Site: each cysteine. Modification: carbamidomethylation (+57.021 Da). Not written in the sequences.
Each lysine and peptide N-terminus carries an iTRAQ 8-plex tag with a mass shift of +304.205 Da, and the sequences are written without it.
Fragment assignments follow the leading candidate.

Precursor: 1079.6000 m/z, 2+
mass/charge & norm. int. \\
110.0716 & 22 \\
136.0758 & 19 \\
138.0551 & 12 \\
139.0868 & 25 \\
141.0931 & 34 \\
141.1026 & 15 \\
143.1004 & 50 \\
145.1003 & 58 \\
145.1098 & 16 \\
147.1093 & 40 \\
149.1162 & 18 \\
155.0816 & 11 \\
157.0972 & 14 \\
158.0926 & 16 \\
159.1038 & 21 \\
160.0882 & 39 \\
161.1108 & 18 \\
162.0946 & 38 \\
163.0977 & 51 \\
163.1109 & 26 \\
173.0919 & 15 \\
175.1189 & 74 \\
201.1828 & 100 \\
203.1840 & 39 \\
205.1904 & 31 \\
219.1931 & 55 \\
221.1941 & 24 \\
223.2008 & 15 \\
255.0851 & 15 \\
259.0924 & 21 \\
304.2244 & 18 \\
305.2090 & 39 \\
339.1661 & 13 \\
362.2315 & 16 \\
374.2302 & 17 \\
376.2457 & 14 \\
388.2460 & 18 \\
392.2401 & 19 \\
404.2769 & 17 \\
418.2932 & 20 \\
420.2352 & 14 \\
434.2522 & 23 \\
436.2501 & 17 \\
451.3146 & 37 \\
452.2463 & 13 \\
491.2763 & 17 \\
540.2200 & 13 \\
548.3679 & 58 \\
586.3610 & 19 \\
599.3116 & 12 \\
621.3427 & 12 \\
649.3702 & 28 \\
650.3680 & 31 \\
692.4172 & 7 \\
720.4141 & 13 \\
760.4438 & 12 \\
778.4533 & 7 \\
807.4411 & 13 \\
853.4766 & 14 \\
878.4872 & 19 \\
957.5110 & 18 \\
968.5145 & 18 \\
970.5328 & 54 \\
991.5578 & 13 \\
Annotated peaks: y2 (548.3679); whole tag (305.2090); y1 (451.3146); b6 (878.4872); b1 (392.2401); b7 (991.5578); b4 (720.4141); b5 (807.4411); b3 (621.3427); y4 (692.4172)
Putative IDs:
1) SQTVSAIATTAMGSPK	probable, 90%
Modifications: only the fixed ones
Chemical formula: C78[13C]14H160N24[15N]2O30S
Calculated monoisotopic mass: 2157.1925 Da
Backbone bonds with an ion: 9 of 15
Protein: Tenascin (TNC, P24821)
Protein positions: 1699-1714
Species: Homo sapiens
Measured neutral mass: 2157.185 Da

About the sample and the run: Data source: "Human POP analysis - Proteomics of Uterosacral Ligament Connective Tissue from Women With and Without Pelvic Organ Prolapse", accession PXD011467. This sample is of Homo sapiens origin. The study looks for proteins that differ in uterosacral ligament connective tissue between women with pelvic organ prolapse and control women. Tissue from four prolapse patients and four controls was labelled with iTRAQ, and the labelled samples were pooled and analysed together; candidates were checked by western blot. Experimental condition: material: uterosacral ligament connective tissue. Digestion was done with trypsin. The peptides were measured on Q Exactive.